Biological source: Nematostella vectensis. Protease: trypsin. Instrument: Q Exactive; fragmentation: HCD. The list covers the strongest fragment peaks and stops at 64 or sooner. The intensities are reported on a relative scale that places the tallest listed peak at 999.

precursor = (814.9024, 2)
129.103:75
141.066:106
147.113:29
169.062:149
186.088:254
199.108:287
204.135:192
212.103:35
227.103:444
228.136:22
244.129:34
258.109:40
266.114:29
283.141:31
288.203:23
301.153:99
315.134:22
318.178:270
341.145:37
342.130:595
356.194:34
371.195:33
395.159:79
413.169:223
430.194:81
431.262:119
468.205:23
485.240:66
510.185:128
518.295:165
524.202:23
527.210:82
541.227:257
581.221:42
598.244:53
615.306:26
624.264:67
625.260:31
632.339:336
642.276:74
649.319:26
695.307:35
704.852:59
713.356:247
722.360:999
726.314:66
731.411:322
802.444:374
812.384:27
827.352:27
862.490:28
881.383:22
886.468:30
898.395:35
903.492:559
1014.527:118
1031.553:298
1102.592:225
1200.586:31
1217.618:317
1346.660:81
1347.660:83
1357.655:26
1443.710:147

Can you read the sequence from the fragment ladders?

The precursor sits at m/z 814.9024 with charge 2+, so the neutral mass is 1627.790 Da.

y series from the C-terminal end, starting value H2O + H+ (19.018):
y1 147.113: +128.095 = K
y2 204.135: +57.022 = G
y3 318.178: +114.043 = N
y4 431.262: +113.084 = L/I
y5 518.295: +87.033 = S
y6 632.339: +114.044 = N
y7 731.411: +99.072 = V
y8 802.444: +71.033 = A
y9 903.492: +101.048 = T
y10 1031.553: +128.061 = Q
y11 1102.592: +71.039 = A
y12 1217.618: +115.026 = D
y13 1346.660: +129.042 = E
y14 1443.710: +97.050 = P
How far from the last y ion to MH+? 185.09 = a gap (could be A + N, or G + Q, in either order)

Reading from the N-terminal end, the b series starts at a proton (1.007):
b2 186.088: +185.081 = a gap (could be A + N, or G + Q, in either order)
b3 283.141: +97.053 = P
b5 527.210: +244.069 = a gap (could be D + E, or M(+15.99) + P, in either order)
b6 598.244: +71.034 = A
b7 726.314: +128.070 = Q
b8 827.352: +101.038 = T
b9 898.395: +71.043 = A

These steps get as far as {185.081}PEDAQTAVNSLNGK, leaving the gaps open. L is written for L/I.

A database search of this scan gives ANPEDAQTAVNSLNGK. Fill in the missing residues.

Gap 185.081 -> AN (185.080)
Its calculated mass is 1627.780 Da, and the precursor gives 1627.790.

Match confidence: 0.99
Peak labels: {"y1": 147.113, "y2": 204.135, "y3": 318.178, "y4": 431.262, "y5": 518.295, "y6": 632.339, "y7": 731.411, "y8": 802.444, "y9": 903.492, "y10": 1031.553, "y11": 1102.592, "y12": 1217.618, "y13": 1346.660, "y14": 1443.710, "y14^2": 722.360, "b2": 186.088, "b3": 283.141, "b5": 527.210, "b6": 598.244, "b7": 726.314, "b8": 827.352, "b9": 898.395, "y1-H2O": 129.103, "y3-NH3": 301.153, "y6-NH3": 615.306, "y9-NH3": 886.468, "y10-NH3": 1014.527, "y12-NH3": 1200.586, "y14-H2O^2": 713.356, "b2-NH3": 169.062, "b3-NH3": 266.114, "b4-NH3": 395.159, "b5-NH3": 510.185, "b6-NH3": 581.221, "int(PE-CO)": 199.108, "int(NP)": 212.103, "int(PE)": 227.103, "int(LN)": 228.136, "int(NPE)": 341.145, "int(PED)": 342.130, "int(PEDA)": 413.169, "int(PEDAQ)": 541.227, "int(PEDAQT)": 642.276, "y13 13C": 1347.660}